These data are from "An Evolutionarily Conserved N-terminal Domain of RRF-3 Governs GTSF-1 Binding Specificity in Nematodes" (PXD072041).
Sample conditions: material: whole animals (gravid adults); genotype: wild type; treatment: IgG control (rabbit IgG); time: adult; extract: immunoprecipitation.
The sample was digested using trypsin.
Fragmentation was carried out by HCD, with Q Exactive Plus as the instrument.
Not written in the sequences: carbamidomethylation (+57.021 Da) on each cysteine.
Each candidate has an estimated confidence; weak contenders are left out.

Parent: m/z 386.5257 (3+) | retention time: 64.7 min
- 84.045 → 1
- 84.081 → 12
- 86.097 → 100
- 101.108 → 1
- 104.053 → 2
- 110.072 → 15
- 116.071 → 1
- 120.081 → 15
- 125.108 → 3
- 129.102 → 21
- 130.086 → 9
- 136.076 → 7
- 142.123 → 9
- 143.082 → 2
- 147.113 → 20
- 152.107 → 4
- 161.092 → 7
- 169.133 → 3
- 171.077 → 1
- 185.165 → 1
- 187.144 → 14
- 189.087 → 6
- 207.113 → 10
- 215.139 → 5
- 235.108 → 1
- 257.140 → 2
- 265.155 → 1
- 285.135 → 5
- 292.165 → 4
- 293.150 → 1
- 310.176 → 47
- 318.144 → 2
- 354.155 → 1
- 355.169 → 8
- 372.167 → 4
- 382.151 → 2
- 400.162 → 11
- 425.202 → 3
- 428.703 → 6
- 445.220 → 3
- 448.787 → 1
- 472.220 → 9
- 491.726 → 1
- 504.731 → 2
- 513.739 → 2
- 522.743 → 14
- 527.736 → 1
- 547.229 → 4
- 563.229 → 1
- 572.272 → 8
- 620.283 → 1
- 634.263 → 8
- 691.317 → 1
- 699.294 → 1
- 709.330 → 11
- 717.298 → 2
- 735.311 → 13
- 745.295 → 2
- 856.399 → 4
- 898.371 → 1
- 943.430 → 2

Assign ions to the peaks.
imm. K-NH3 84.08; imm. L/I 86.10; imm. K 101.11; imm. H 110.07; imm. F 120.08; y_1-H2O 129.10; y_1-NH3 130.09; imm. Y 136.08; y_1 147.11; internal TS-CO 161.09; internal TS-H2O 171.08; a_2 187.14; internal TS 189.09; internal SF-CO 207.11; b_2 215.14; internal SF 235.11; internal FH-CO 257.14; internal FH 285.14; y_2-H2O 292.17; y_2-NH3 293.15; y_2 310.18; internal SFH-H2O 354.16; y_5++ 355.17; internal SFH 372.17; internal HFD 400.16; y_3 425.20; y_6++ 428.70; y_7++ 472.22; y_8-H2O++ 513.74; y_8++ 522.74; internal FHFD 547.23; internal HFDY 563.23; y_4 572.27; y_5-H2O 691.32; y_5 709.33; y_6 856.40; y_7 943.43

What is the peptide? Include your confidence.
#1 LTSFHFDYK	confident, 99%

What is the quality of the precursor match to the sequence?
The expected m/z is 386.5257, making the error 0.0 ppm.

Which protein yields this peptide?
Elongation of very long chain fatty acids protein (WBGene00092910, A0A454Y240, Pristionchus pacificus), residues 9 to 17.

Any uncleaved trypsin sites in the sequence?
None present.

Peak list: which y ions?
y1, y2, y3, y4, y5, y6, y7 and y8.